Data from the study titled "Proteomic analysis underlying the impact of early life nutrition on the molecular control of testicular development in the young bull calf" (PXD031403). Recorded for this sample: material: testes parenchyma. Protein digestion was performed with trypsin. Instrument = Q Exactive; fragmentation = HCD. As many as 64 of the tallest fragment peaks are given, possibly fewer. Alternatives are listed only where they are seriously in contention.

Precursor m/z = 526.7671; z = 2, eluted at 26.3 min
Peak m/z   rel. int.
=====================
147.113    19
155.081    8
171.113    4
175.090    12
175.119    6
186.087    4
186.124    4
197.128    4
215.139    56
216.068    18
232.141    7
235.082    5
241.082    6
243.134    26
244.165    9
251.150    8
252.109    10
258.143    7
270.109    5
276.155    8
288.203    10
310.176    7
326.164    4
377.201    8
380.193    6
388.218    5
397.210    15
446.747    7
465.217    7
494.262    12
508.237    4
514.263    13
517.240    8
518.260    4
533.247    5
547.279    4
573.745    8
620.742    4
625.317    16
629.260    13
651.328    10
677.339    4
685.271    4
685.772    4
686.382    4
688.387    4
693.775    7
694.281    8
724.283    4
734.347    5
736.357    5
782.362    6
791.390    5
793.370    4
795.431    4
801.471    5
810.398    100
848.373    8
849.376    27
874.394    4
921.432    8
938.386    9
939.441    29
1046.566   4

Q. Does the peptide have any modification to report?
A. Modifications to report: none.

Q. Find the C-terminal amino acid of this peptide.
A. The residue is lysine (K).

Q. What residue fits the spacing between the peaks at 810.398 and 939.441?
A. The distance between the peaks is 129.043, which fits the residue mass of glutamate (E), 129.043.

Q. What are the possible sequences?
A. LEGQVESYK - very strong, 99%

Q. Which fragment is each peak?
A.
147.11  y1
310.18  y2
397.21  y3
625.32  y5
810.40  y7
939.44  y8
243.13  b2
508.24  y4-H2O
736.36  y6-NH3
793.37  y7-NH3
921.43  y8-H2O
215.14  a2
186.09  int GQ

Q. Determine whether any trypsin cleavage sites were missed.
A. None.

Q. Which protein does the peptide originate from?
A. Hook microtubule tethering protein 3 (HOOK3, A0A3Q1LF92), residues 316 to 324.

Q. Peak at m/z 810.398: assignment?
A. The peak at m/z 810.398 comes from y7, that is, the last 7 residues (GQVESYK), charge 1+.